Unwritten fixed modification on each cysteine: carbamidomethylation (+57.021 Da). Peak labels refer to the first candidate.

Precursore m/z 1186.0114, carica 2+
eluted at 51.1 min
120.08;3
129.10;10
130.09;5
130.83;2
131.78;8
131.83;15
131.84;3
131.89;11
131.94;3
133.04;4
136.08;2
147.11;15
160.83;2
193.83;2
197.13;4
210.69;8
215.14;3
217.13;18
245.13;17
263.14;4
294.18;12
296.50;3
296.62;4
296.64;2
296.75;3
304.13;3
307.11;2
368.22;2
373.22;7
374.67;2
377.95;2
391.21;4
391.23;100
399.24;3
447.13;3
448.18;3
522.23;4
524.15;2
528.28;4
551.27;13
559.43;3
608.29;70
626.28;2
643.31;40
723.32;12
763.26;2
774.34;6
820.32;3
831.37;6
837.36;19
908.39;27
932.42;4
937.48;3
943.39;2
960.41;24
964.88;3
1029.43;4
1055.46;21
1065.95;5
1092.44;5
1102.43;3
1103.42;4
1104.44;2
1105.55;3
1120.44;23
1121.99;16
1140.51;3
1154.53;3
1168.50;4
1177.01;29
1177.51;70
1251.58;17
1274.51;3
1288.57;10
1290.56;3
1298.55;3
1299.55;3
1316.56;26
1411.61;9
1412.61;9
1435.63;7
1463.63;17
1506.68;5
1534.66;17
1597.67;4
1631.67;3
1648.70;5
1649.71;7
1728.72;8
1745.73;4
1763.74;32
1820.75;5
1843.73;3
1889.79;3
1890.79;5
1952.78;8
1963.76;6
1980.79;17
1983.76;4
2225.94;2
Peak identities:
y1 147.11
y2 294.18
y3 391.23
y4 551.27
y5 608.29
y6 723.32
y7 837.36
y8 908.39
y9 1055.46
y10 1154.53
y11 1251.58
y12 1411.61
y14 1597.67
y15 1728.72
y16 1843.73
b3 399.24
b4 528.28
b5 643.31
b6 774.34
b7 831.37
b8 960.41
b9 1120.44
b11 1316.56
b12 1463.63
b13 1534.66
b14 1648.70
b15 1763.74
b16 1820.75
b17 1980.79
y1-H2O 129.10
y1-NH3 130.09
y3-H2O 373.22
y7-NH3 820.32
b5-NH3 626.28
b9-H2O 1102.43
b9-NH3 1103.42
b11-H2O 1298.55
b14-NH3 1631.67
b15-H2O 1745.73
b17-NH3 1963.76
b19-NH3^2 1104.44
a2 215.14
a8 932.42
a9 1092.44
a11 1288.57
a12 1435.63
a13 1506.68
a17 1952.78
prec-H2O^2 1177.01
prec-NH3^2 1177.51
internal PV 197.13
internal PF-CO 217.13
internal PF 245.13
internal NDGC 447.13
internal FAND 448.18
imm F 120.08
imm C(cam) 133.04
b11-H2O+i 1299.55
y12+i 1412.61
b14+i 1649.71
Sequence: ELREDMGECPVFANDGCPFK (confidence 99%)
Mods: only the fixed ones | Calculated monoisotopic mass: 2370.0079 Da | Mass error: +0.2 ppm | Bonds covered: 17 of 19 | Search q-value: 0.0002

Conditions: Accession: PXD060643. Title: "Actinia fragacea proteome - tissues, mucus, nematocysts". The sample derives from Actinia fragacea. The peptides come from proteins digested with trypsin. The mass spectrometer used was Q Exactive HF, with HCD as the fragmentation method.